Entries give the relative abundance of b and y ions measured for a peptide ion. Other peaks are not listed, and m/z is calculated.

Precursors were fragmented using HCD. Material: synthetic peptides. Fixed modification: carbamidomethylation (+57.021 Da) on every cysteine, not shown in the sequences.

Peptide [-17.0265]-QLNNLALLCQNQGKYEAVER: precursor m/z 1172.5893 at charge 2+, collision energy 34
175.119 25 y1
225.123 4 b2
304.162 11 y2
339.166 12 b3
403.230 7 y3
453.209 49 b4
474.267 22 y4
566.293 100 b5
603.310 11 y5
637.330 53 b6
741.344 11 y12²⁺
750.414 8 b7
766.373 21 y6
797.886 10 y13²⁺
854.428 5 y14²⁺
889.946 7 y15²⁺
894.468 4 y7
951.489 21 y8
1079.548 10 y9
1193.591 18 y10
1321.650 12 y11
1481.680 43 y12
1594.764 32 y13
1707.848 16 y14
1778.885 17 y15

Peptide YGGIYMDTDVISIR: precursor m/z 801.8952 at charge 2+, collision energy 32
175.119 10 y1
221.092 18 b2
278.114 61 b3
288.203 3 y2
375.235 15 y3
391.198 14 b4
488.319 9 y4
554.261 2 b5
587.388 25 y5
702.414 9 y6
803.462 30 y7
918.489 52 y8
1049.530 65 y9
1212.593 100 y10
1325.677 3 y11
1382.698 3 y12
1439.720 6 y13

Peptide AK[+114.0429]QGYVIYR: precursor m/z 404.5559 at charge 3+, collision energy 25
175.119 14 y1
221.624 2 b3²⁺
226.137 8 y3²⁺
275.671 5 y4²⁺
314.182 5 b2
331.666 2 b5²⁺
338.182 46 y2
442.241 3 b3
451.266 100 y3
499.262 11 b4
550.335 58 y4
662.326 34 b5
713.398 5 y5
761.394 10 b6
770.420 8 y6
898.478 2 y7

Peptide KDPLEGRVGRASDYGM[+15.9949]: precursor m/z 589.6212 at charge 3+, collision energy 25
166.053 7 y1
223.075 2 y2
244.129 15 b2
386.138 3 y3
583.309 3 b5
592.777 11 y11²⁺
657.299 3 y12²⁺
691.363 6 b13²⁺
713.841 2 y13²⁺
762.367 100 y14²⁺
801.405 4 b15²⁺
819.881 37 y15²⁺

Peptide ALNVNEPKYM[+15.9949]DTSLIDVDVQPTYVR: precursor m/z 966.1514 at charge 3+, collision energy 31
175.119 25 y1
185.128 16 b2
274.187 12 y2
299.171 43 b3
398.240 12 b4
437.251 6 y3
512.283 4 b5
635.351 100 y5
641.325 18 b6
646.303 3 b11²⁺
696.827 4 b12²⁺
740.343 6 b13²⁺
763.410 38 y6
796.885 5 b14²⁺
862.478 45 y7
934.459 22 y16²⁺
977.505 65 y8
1076.573 32 y9
1176.572 7 b10
1191.600 78 y10
1291.599 5 b11
1304.684 28 y11
1592.762 5 b14

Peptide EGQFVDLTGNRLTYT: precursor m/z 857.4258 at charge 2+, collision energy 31
120.066 3 y1
187.071 2 b2
283.129 18 y2
315.130 59 b3
462.198 25 b4
561.267 9 b5
609.299 2 b11²⁺
653.362 6 y5
676.294 4 b6
716.365 2 b13²⁺
767.405 8 y6
789.378 4 b7
824.426 49 y7
890.425 2 b8
925.474 54 y8
1038.558 40 y9
1153.585 100 y10
1217.591 6 b11
1252.653 43 y11
1330.675 4 b12
1399.722 26 y12
1431.723 6 b13

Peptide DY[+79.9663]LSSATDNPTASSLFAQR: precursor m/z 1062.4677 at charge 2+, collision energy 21
175.119 21 y1
303.178 20 y2
359.064 11 b2
374.215 46 y3
472.148 26 b3
521.283 40 y4
559.180 19 b4
634.367 12 y5
646.212 6 b5
717.249 18 b6
721.399 25 y6
808.431 57 y7
818.297 15 b7
826.897 10 y16²⁺
879.468 22 y8
883.439 17 y17²⁺
933.324 19 b8
980.516 7 y9
1047.367 50 b9
1077.569 100 y10
1191.612 29 y11
1245.467 7 b11
1306.639 13 y12
1316.504 19 b12
1403.536 6 b13
1407.686 32 y13
1478.723 11 y14
1565.755 9 y15
1603.652 3 b15
1652.787 3 y16
1750.721 3 b16

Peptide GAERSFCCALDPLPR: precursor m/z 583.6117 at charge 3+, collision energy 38
129.066 2 b2
175.119 5 y1
241.658 4 y4²⁺
272.172 13 y2
324.659 2 b6²⁺
385.256 4 y3
404.674 2 b7²⁺
414.210 3 b4
482.309 100 y4
501.242 2 b5
597.336 7 y5
648.310 7 b6
710.420 5 y6
808.341 5 b7
968.371 3 b8
1039.408 6 b9
1267.519 1 b11

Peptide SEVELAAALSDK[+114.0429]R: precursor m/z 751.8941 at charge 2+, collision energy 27
175.119 4 y1
217.082 29 b2
316.150 23 b3
417.257 26 y2
445.193 40 b4
473.259 1 y8²⁺
529.801 4 y9²⁺
532.284 14 y3
558.277 22 b5
594.323 7 y10²⁺
619.316 53 y4
629.314 24 b6
643.857 10 y11²⁺
700.351 21 b7
732.400 58 y5
771.388 20 b8
803.437 76 y6
874.474 100 y7
884.472 8 b9
945.511 95 y8
971.504 2 b10
1058.595 35 y9
1187.638 20 y10
1286.706 4 y11

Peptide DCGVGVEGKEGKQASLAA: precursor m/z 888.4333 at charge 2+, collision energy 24
333.086 67 b3
808.391 67 b16²⁺
830.920 67 y17²⁺
843.909 100 b17²⁺

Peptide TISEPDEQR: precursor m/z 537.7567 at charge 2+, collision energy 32
175.119 5 y1
215.139 20 b2
302.171 4 b3
303.178 8 y2
322.654 11 y5²⁺
432.220 10 y3
547.247 2 y4
644.300 48 y5
773.342 8 y6
860.374 100 y7

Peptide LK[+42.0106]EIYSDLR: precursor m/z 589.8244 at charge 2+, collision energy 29
175.119 5 y1
284.197 46 b2
288.203 34 y2
403.230 1 y3
413.239 31 b3
490.262 7 y4
526.324 5 b4
533.282 42 y8²⁺
653.325 32 y5
689.387 1 b5
766.409 38 y6
895.452 100 y7
1065.557 10 y8

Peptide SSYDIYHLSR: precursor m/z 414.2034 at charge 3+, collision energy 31
175.071 26 b2
175.119 12 y1
256.651 37 y4²⁺
262.151 21 y2
338.135 1 b3
338.182 39 y5²⁺
375.235 44 y3
394.724 19 y6²⁺
452.238 46 y7²⁺
512.294 79 y4
533.769 27 y8²⁺
577.285 7 y9²⁺
675.357 100 y5
788.441 32 y6
903.468 41 y7

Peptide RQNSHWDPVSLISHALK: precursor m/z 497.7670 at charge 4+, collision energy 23
147.113 12 y1
234.650 5 y4²⁺
260.197 4 y2
278.166 14 y5²⁺
312.154 19 b5²⁺
331.234 9 y3
334.708 25 y6²⁺
374.181 3 b9³⁺
391.250 14 y7²⁺
403.192 11 b10³⁺
405.194 9 b6²⁺
434.766 22 y8²⁺
462.707 90 b7²⁺
468.293 16 y4
486.242 5 b4
501.609 3 y13³⁺
507.592 6 b13³⁺
511.234 71 b8²⁺
532.827 31 y10²⁺
553.278 9 b14³⁺
555.325 100 y5
560.768 48 b9²⁺
576.957 25 b15³⁺
590.340 13 y11²⁺
604.284 78 b10²⁺
614.652 19 b16³⁺
623.301 12 b5
660.826 46 b11²⁺
668.409 60 y6
683.380 16 y12²⁺
717.368 9 b12²⁺
760.884 2 b13²⁺
781.493 12 y7
809.380 1 b6
868.525 29 y8
924.407 8 b7
967.594 1 y9
1064.646 1 y10